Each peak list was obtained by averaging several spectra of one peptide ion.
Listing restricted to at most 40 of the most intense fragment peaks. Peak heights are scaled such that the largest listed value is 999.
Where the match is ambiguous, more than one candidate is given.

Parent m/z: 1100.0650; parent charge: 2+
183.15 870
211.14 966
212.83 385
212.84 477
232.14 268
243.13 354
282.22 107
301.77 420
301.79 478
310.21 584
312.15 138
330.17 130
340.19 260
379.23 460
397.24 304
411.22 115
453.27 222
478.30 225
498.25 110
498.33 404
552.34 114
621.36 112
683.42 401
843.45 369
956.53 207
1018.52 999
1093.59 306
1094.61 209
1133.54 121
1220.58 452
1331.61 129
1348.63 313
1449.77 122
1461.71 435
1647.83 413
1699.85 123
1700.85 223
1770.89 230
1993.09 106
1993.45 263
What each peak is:
232.14 → y2 +GR
683.42 → y6
843.45 → y7 +C[Carbamidomethyl]
956.53 → y8 +L
1093.59 → y9 +H
1449.77 → y12 +LQD
1699.85 → y14 +SY
1770.89 → y15 +A
243.13 → b2 +EL
330.17 → b3 +S
312.15 → b3-H2O
411.22 → b4-H2O
1094.61 → y9 isotope
1700.85 → y14 isotope
Candidate peptides:
  ELSVASYLQDHLC[Carbamidomethyl]PQLIGR: firm
Chemical formula: C96H155N27O30S; Calculated monoisotopic mass: 2198.1154 Da; Explained intensity: 25%; Source protein: Starvation-sensing protein RspA (rspA, P38104); Organism: Escherichia coli

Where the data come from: The specimen is from Escherichia coli. Fragment ions were generated by HCD.